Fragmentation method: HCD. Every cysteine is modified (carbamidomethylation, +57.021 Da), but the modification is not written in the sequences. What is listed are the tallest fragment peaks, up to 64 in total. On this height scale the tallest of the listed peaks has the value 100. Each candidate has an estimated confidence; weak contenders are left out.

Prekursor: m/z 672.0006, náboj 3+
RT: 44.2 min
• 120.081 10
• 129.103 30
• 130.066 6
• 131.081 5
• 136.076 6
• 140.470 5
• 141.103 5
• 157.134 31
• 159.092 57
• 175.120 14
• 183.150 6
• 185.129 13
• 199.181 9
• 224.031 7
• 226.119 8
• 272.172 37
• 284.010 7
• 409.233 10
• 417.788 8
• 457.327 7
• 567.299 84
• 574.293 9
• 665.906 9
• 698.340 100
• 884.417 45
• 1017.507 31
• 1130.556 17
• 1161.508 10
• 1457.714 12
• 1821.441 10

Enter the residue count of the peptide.
A total of 17 residues.

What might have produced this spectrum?
IAEDKPYAELWMGTHPR - 0.99

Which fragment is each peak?
imm Y 136.08, a(2) 157.13, imm W 159.09, y(1) 175.12, b(2) 185.13, y(2) 272.17, y(3) 409.23, y(5) 567.30, y(6) 698.34, y(7) 884.42, b(9) 1017.51, b(10) 1130.56, y(12) 1457.71

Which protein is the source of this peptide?
Mannose-6-phosphate isomerase (MPI, P34949), residues 40 to 56.

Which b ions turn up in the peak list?
b2, b9 and b10.

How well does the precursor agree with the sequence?
The computed m/z is 671.9999; the error is therefore +1.1 ppm.

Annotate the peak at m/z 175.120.
The m/z 175.120 peak is y(1), meaning the last residue (R), charge 1+.